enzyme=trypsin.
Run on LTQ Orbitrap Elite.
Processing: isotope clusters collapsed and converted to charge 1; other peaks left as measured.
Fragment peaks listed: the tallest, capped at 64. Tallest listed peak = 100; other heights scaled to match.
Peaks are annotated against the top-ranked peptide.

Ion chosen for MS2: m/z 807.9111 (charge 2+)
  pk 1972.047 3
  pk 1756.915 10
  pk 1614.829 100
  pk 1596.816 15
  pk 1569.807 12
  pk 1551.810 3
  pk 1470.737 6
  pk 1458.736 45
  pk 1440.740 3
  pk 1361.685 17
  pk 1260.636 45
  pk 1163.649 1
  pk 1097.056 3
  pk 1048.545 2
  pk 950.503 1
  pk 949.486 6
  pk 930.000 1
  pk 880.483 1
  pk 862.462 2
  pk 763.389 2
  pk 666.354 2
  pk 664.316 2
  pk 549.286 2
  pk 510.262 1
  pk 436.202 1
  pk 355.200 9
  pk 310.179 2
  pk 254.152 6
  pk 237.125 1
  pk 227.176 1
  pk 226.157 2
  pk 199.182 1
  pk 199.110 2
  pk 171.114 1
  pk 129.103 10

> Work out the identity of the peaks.
a1 = 129.103, PT-CO internal = 171.114, PT internal = 199.110, a2 = 226.157, b2 = 254.152, b3 = 355.200, y3 = 436.202, PTPDV internal = 510.262, y4 = 549.286, y5 = 664.316, b6 = 666.354, y6 = 763.389, y7 = 862.462, y8 = 949.486, y9 = 1048.545, y11 = 1260.636, y12 = 1361.685, y13-H2O = 1440.740, y13 = 1458.736, precursor = 1614.829

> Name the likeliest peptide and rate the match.
#1 (+57.02)-VPTPDVSVVDLTC(+57.02)R | 90%

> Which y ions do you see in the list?
y3, y4, y5, y6, y7, y8, y9, y11, y12 and y13.

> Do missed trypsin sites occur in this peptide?
Count: 0.

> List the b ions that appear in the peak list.
b2, b3 and b6.